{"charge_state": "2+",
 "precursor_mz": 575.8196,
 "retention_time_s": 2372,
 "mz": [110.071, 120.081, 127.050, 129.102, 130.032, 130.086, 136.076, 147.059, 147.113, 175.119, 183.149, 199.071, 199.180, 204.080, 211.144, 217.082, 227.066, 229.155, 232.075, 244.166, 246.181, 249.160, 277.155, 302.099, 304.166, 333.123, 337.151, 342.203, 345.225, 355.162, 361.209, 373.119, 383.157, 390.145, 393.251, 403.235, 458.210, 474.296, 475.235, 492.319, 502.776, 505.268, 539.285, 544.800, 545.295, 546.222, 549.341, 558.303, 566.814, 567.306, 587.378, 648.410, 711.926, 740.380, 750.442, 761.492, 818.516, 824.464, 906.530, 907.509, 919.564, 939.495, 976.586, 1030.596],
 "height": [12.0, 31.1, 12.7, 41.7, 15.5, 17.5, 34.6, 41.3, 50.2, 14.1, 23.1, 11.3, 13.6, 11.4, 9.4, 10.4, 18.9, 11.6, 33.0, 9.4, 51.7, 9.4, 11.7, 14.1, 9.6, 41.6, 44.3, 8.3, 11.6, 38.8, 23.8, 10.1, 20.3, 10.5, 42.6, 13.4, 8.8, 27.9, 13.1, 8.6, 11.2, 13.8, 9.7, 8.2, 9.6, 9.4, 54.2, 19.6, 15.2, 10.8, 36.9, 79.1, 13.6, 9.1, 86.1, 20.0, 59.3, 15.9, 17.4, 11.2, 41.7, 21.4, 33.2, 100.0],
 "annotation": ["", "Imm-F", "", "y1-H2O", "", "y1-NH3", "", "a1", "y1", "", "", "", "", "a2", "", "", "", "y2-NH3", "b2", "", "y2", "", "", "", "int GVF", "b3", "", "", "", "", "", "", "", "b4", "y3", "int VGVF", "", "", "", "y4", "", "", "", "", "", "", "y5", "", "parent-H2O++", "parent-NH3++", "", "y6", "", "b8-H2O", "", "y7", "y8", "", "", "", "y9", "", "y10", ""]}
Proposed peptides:
#1 C(pam)GTGIVGVFVK | good, 90%
Elemental formula: C52H87N13O14S
Monoisotopic mass: 1149.6216 Da
Share of listed intensity explained: 48%
Backbone bonds with an ion: 10 of 10
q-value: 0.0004
Species: Homo sapiens

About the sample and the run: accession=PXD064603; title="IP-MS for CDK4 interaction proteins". The sample is from Homo sapiens. The peptides result from digestion with trypsin. The spectra come from Orbitrap Fusion Lumos, and fragmentation was by HCD.